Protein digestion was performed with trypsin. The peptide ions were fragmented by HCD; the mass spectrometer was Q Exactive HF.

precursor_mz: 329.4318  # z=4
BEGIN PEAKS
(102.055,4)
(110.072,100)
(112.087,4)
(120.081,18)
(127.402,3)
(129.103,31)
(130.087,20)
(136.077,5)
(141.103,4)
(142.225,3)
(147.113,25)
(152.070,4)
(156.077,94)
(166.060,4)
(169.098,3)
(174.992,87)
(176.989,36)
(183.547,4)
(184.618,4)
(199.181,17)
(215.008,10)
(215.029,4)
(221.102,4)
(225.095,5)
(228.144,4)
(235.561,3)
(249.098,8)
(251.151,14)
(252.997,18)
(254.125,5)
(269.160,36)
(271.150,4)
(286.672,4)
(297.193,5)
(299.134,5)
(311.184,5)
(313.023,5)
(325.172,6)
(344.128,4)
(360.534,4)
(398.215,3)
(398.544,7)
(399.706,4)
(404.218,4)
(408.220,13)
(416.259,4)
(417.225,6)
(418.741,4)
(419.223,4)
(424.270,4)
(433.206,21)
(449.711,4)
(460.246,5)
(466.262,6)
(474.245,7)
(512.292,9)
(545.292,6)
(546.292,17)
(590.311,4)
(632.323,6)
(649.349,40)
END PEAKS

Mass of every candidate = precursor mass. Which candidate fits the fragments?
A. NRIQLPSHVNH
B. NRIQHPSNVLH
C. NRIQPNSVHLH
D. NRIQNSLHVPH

B, sequence NRIQHPSNVLH. Matching the b and y ions to the spectrum gives 4 for A, 9 for B, 6 for C and 4 for D.

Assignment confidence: 0.99
Matched peaks: y1 at 156.08; y2 at 269.16; y3^2+ at 184.62; b2 at 271.15; b2^2+ at 136.08; b4 at 512.29; b5 at 649.35; b7^2+ at 417.23; b8^2+ at 474.25; y2-H2O at 251.15; b2-NH3 at 254.13; b5-NH3 at 632.32; b7-H2O^2+ at 408.22; parent-NH3^4+ at 325.17; int(PSN) at 299.13; H immonium at 110.07; R-NH3 immonium at 112.09